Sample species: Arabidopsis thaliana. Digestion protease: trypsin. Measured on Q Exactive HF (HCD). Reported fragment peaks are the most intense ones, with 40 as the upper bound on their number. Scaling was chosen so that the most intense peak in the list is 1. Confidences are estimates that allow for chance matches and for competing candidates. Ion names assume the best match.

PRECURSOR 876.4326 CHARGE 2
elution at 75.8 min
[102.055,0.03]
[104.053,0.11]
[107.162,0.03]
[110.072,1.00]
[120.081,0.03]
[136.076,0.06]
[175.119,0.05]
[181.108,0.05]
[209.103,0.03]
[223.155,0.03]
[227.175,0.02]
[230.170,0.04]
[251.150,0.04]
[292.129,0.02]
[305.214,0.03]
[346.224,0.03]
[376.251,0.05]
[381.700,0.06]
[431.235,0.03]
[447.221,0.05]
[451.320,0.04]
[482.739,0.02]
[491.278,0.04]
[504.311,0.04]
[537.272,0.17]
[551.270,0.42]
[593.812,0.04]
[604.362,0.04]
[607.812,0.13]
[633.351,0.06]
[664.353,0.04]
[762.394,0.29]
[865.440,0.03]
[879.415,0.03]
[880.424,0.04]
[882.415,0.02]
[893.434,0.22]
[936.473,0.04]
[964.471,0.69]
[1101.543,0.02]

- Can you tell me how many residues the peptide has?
  Peptide length = 13 residues.

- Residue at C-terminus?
  D, that is, aspartate.

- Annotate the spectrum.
  102.055,Imm-E
104.053,Imm-M
110.072,Imm-H
136.076,Imm-Y
181.108,int. AH-CO
209.103,int. AH
223.155,int. HL-CO
227.175,int. LL
251.150,int. HL
292.129,int. YGA
305.214,cleaved tag
376.251,b1
504.311,b2
551.270,b7²⁺
607.812,b8²⁺
633.351,b3
664.353,b9²⁺
762.394,b4
865.440,a5
893.434,b5
936.473,a6
964.471,b6

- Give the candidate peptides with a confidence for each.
  - (+304.21)-AQEEMAHLLYGAD | near certain

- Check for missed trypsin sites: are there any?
  Missed cleavages: none.

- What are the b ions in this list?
  b1, b2, b3, b4, b5, b6, b7, b8 and b9.

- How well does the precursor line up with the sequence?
  By calculation the m/z is 876.4333, which means an error of -0.8 ppm.

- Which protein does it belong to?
  GDSL esterase/lipase ESM1 (ESM1, Q9LJG3), residues 332 to 344 (shared; other genes: 2).